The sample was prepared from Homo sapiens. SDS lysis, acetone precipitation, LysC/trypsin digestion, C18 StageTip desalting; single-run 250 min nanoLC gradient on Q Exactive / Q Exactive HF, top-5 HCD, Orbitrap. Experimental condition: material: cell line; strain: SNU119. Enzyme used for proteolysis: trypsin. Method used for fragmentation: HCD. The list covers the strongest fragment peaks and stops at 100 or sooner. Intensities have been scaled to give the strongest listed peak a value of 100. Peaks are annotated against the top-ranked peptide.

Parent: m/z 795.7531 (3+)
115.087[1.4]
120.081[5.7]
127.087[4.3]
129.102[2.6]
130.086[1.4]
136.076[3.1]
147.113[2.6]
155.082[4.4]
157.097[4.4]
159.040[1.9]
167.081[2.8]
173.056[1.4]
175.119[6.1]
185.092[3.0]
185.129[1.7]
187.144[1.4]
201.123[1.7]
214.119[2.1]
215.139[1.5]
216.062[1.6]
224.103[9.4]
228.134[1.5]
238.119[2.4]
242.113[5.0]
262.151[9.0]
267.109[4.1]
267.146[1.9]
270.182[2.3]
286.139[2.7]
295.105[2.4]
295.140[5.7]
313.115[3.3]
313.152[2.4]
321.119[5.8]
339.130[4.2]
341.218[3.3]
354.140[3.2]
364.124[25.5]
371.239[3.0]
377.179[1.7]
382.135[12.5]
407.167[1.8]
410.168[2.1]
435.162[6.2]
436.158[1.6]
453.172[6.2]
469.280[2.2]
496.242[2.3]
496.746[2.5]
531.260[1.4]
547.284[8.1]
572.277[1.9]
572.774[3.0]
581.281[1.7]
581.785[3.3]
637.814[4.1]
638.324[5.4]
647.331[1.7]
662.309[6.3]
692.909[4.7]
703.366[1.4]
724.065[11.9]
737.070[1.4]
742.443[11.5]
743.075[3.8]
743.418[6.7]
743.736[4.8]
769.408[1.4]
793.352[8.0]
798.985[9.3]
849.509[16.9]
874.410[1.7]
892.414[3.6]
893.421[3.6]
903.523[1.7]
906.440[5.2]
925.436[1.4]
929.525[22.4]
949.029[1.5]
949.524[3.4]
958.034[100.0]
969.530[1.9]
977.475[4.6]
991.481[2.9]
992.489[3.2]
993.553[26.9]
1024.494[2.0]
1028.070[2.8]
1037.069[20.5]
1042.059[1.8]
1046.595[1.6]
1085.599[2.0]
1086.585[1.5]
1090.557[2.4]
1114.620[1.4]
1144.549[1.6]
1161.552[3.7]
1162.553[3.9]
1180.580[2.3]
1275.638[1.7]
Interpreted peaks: 127.087 (internal-GP-28); 155.082 (internal-GP); 157.097 (internal-PS-28); 159.040 (b1); 167.081 (internal-PS-18); 175.119 (y1); 185.092 (internal-PS); 185.129 (internal-AL); 187.144 (internal-TI-28); 201.123 (internal-VT); 215.139 (internal-TI); 216.062 (b2); 224.103 (internal-GPS-18); 242.113 (internal-GPS); 295.105 (b3-18); 313.115 (b3); 313.152 (internal-GPSA); 371.239 (y3); 382.135 (b4-18); 453.172 (b5-18); 692.909 (y13(2+)); 724.065 (y21(3+)); 742.443 (y14(2+)); 743.075 (y22(3+)); 769.408 (y7-17); 798.985 (y15(2+)); 849.509 (y16(2+)); 929.525 (y17(2+)); 949.029 (y18-18(2+)); 949.524 (y18-17(2+)); 958.034 (y18(2+)); 969.530 (y9-17); 993.553 (y19(2+)); 1028.070 (y20-18(2+)); 1037.069 (y20(2+)); 1085.599 (y21(2+))
Likeliest peptide: (carb)-DGPSAGC(cam)TIVTALLSLAMGRPVR
Estimated probability: 0.99
Next best: none found
Modifications: carbamylation on the N-terminus and carbamidomethylation on C7
Molecular formula: C100H173N31O32S2
Monoisotopic mass: 2384.2304 Da
Residues whose order the peaks leave open: T11-R20, P21-V22